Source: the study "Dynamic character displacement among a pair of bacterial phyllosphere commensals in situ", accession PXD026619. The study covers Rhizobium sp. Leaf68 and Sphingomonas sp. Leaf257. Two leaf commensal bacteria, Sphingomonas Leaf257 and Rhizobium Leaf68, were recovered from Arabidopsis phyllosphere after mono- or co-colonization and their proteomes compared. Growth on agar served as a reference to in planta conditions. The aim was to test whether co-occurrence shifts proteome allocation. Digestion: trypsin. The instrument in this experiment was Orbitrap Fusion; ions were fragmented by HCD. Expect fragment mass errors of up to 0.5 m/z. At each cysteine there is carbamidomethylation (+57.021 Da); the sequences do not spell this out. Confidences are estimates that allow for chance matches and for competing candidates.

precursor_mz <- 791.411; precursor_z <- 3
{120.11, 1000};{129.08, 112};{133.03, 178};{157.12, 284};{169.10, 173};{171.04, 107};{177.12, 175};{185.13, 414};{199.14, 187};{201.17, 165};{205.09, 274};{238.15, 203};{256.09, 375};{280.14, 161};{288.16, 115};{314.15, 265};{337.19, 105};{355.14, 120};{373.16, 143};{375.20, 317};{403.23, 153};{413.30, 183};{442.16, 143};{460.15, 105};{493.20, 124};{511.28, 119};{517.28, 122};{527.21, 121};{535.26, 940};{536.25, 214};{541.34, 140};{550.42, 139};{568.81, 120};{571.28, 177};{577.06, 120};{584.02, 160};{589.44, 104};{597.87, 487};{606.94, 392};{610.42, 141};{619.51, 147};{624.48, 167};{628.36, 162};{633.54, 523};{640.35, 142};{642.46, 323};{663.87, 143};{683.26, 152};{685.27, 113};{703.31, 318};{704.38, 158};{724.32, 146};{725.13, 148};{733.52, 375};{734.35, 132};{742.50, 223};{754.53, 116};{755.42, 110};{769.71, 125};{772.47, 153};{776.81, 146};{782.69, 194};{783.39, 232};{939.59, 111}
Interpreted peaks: [(133.03, "y2 +GG"), (280.14, "y3 +F"), (337.19, "y4 +G"), (535.26, "y6 +PT"), (703.31, "y8 +PA"), (185.13, "b2 +AL"), (314.15, "b3 +E"), (413.30, "b4 +V"), (541.34, "b5 +Q"), (783.39, "b7 +EI"), (939.59, "b8 +R"), (606.94, "b11++ +DGT"), (642.46, "b12++ +A"), (742.50, "b14++ +VT"), (685.27, "y8-H2O"), (633.54, "b12-H2O++"), (733.52, "b14-H2O++"), (157.12, "a2"), (120.11, "F immonium"), (536.25, "y6 isotope"), (704.38, "y8 isotope")]
First choice: ALEVQEIRDGTAVTVSPAPTGFGG
Confidence: 50%
Close rivals: ALEVQELRDGTAVTVSPAPTGFGG (prob. 50%)
Leucine and isoleucine cannot be told apart here.
Measured neutral mass: 2371.211 Da